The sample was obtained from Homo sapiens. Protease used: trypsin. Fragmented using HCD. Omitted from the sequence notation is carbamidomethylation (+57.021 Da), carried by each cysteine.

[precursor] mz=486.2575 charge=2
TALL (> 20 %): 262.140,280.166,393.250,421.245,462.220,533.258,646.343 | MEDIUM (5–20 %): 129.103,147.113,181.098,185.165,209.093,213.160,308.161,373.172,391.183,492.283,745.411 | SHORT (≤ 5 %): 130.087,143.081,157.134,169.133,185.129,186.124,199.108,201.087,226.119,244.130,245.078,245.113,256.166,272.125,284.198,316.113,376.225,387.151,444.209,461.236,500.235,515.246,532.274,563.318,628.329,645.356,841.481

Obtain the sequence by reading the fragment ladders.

The precursor is at m/z 486.2575, its charge is 2+, and its neutral mass is 970.500 Da.

Series: y; read from: C-terminus; start: water plus a proton (19.018):
y1 147.113: +128.095 = K
y2 262.140: +115.027 = a mass that would fit D
y3 391.183: +129.043 = E
y4 462.220: +71.037 = A
y5 533.258: +71.038 = A
y6 646.343: +113.085 = L/I
y7 745.411: +99.068 = V
Gap from the last y ion to MH+: 226.10 = possibly E + P

So far the sequence reads <226.10>VLAAE<115.027>K, with masses in place of the unread parts. Mass does not tell L from I, so L stands for either.

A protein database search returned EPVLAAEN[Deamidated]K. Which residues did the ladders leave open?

226.10 = EP (calculated 226.095)
115.027 = N[Deamidated] (calculated 115.027)
Peptide mass: 970.497 Da (calculated).

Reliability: 0.99
Fragment matches: 533.258 -> y5; 462.220 -> y4; 646.343 -> y6; 421.245 -> b4-H2O; 262.140 -> y2; 209.093 -> b2-H2O; 745.411 -> y7; 185.165 -> int VL-CO; 492.283 -> b5-H2O; 373.172 -> y3-H2O; 213.160 -> int VL; 391.183 -> y3; 147.113 -> y1; 129.103 -> y1-H2O; 308.161 -> b3-H2O; 387.151 -> int AAEN[Deamidated]; 244.130 -> y2-H2O; 130.087 -> y1-NH3; 515.246 -> y5-H2O; 284.198 -> int VLA; 316.113 -> int AEN[Deamidated]; 185.129 -> int LA; 143.081 -> int AA; 444.209 -> y4-H2O; 157.134 -> int LA-CO; 245.078 -> int EN[Deamidated]; 563.318 -> b6-H2O; 628.329 -> y6-H2O; 201.087 -> int AE; 199.108 -> a2; 245.113 -> y2-NH3; 272.125 -> int AAE; 256.166 -> int LAA